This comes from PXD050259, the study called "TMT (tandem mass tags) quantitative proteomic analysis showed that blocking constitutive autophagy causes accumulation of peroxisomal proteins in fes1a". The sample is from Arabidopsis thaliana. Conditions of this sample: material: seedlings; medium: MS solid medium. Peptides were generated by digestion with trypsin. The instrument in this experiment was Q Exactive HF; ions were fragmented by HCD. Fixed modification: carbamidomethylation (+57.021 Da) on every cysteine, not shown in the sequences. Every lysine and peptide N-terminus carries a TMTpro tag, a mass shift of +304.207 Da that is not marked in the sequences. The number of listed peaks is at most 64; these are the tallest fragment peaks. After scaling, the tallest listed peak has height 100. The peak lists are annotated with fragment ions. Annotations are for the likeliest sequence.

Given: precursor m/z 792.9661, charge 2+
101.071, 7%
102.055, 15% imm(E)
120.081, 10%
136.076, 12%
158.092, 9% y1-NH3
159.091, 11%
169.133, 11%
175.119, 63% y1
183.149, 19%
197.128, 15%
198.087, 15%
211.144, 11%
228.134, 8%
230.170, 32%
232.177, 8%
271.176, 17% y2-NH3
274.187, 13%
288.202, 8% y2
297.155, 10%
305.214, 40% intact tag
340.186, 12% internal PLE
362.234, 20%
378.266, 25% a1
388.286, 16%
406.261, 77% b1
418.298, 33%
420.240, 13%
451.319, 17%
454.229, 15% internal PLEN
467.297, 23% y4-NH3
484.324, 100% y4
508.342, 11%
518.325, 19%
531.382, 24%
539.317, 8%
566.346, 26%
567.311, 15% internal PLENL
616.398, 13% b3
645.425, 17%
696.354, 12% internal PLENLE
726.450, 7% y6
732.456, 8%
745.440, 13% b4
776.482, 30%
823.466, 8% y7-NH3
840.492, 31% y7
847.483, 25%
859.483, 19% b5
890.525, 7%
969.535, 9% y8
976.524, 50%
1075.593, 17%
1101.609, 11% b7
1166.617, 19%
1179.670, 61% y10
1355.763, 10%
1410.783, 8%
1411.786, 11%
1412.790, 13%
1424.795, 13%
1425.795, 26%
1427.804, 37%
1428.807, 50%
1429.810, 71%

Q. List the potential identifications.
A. TPLENLEPVLR, near certain

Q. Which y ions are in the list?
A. y1, y2, y4, y6, y7, y8 and y10.